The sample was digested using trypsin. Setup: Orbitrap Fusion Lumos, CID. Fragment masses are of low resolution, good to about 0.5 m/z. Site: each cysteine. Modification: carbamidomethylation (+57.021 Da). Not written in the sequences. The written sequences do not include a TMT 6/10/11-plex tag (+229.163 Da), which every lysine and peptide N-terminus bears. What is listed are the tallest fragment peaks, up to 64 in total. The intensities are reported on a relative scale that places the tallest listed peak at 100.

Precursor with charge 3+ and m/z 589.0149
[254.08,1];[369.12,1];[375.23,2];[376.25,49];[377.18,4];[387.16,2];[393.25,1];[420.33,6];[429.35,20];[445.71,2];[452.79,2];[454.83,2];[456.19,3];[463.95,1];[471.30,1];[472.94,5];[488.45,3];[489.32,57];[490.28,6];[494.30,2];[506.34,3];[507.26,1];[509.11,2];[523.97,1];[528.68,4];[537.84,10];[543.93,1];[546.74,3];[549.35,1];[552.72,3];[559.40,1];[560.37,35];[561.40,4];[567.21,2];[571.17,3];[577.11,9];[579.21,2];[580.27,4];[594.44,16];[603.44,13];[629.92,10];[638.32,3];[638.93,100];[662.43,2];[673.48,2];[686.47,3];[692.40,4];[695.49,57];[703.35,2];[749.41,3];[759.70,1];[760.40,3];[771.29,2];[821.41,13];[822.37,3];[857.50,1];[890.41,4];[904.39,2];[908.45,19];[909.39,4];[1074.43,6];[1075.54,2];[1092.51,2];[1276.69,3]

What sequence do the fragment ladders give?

Precursor (3+) at m/z 589.0149: neutral mass 1764.023 Da.

y series, reading in from the C-terminus, initial value water plus a proton (19.018):
y1 376.25: +357.23 = K(+229.16)
y2 489.32: +113.07 = L/I
y3 560.37: +71.05 = A
y4 673.48: +113.11 = L/I
y5 760.40: +86.92 = S
y6 857.50: +97.10 = P
Step from the final y ion to the whole peptide (MH+): 907.53 = an unassigned stretch

b fragments, read from the N-terminus, starting with one proton (1.007):
b1 393.25: +392.24 = Y with the terminal +229.16
b2 506.34: +113.09 = L/I
b3 692.40: +186.06 = W
b4 821.41: +129.01 = E
b5 908.45: +87.04 = S
b7 1092.51: +184.06 = tentatively A + L/I, or P + S, order unknown
b9 1276.69: +184.18 = tentatively A + L/I, or P + S, order unknown
From the last b ion up to MH+ less water: 470.33 = tentatively K(+229.16) + L/I, order unknown

For the matched peptide, YLWESPSLAIK, the calculated mass is 1764.023 Da. The mass differences alone cannot distinguish L from I.

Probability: 0.99
Assignments: 376.25 (y1 +K), 489.32 (y2 +I), 560.37 (y3 +A), 673.48 (y4 +L), 760.40 (y5 +S), 857.50 (y6 +P), 429.35 (y6++), 472.94 (y7++ +S), 393.25 (b1 +Y), 506.34 (b2 +L), 692.40 (b3 +W), 821.41 (b4 +E), 908.45 (b5 +S), 1092.51 (b7 +PS), 546.74 (b7++), 603.44 (b8++ +L), 1276.69 (b9 +A), 638.93 (b9++), 695.49 (b10++ +I), 420.33 (y6-H2O++), 890.41 (b5-H2O), 445.71 (b5-H2O++), 494.30 (b6-H2O++), 594.44 (b8-H2O++), 629.92 (b9-H2O++), 686.47 (b10-H2O++), 377.18 (y1 isotope), 490.28 (y2 isotope), 507.26 (b2 isotope), 561.40 (y3 isotope), 822.37 (b4 isotope), 909.39 (b5 isotope)